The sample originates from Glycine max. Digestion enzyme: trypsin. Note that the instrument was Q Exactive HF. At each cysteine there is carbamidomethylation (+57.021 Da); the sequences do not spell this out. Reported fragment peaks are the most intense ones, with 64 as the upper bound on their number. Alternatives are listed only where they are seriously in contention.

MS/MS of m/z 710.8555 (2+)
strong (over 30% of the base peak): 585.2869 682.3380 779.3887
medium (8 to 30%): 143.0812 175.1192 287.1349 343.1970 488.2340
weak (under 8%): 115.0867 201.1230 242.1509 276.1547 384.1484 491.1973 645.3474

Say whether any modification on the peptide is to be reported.
No, none to report.

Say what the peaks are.
| m/z | ion |
|---|---|
| 779.3887 | y7 |
| 585.2869 | y5 |
| 682.3380 | y6 |
| 143.0812 | b2 |
| 488.2340 | y4 |
| 343.1970 | b4 |
| 287.1349 | int TGQ |
| 115.0867 | a2 |
| 201.1230 | int VT |
| 242.1509 | b3 |
| 276.1547 | y2 |

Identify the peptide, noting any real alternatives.
  AAVTGQNPPPPDEK [confident]